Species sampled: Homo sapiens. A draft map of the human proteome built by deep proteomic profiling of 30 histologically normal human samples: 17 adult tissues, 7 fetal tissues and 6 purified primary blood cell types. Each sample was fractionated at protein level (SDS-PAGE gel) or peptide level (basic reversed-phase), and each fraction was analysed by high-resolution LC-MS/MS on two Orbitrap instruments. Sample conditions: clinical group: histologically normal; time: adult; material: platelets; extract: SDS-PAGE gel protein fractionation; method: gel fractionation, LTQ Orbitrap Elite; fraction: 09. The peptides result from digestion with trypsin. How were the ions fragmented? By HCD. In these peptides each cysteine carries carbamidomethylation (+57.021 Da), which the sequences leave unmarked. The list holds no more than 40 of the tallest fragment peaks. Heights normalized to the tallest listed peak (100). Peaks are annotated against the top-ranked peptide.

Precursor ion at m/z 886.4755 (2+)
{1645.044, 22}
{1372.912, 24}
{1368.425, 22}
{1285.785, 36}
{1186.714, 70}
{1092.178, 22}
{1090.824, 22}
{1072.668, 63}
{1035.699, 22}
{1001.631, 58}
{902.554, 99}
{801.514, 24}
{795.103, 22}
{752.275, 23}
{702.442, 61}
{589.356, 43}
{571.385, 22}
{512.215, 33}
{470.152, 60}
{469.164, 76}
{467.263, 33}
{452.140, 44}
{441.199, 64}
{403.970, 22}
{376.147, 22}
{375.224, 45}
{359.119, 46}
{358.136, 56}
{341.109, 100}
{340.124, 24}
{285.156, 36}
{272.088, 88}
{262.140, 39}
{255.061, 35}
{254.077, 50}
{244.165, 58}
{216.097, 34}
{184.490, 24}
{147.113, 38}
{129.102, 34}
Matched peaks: y1 (147.11) | y2 (262.14) | y3 (375.22) | y5 (589.36) | y6 (702.44) | y7 (801.51) | y8 (902.55) | y9 (1001.63) | y10 (1072.67) | y11 (1186.71) | y12 (1285.79) | b2 (272.09) | b3 (359.12) | y1-H2O (129.10) | b2-H2O (254.08) | b2-NH3 (255.06) | b3-H2O (341.11) | b4-H2O (469.16) | b4-NH3 (470.15) | internal SQ (216.10) | internal VNA (285.16)
Candidate: [+42.0106]-DNSQVNAVTVLTLLDK 99%
Molecular formula: C76H130N20O28; Monoisotopic mass: 1770.9363 Da; Precursor error: +0.1 ppm; Backbone bonds with an ion: 13 of 15; Source protein: Caveolae-associated protein 2 (CAVIN2, O95810); Residues: 49-64; Protein's organism: Homo sapiens; Measured neutral mass: 1770.936 Da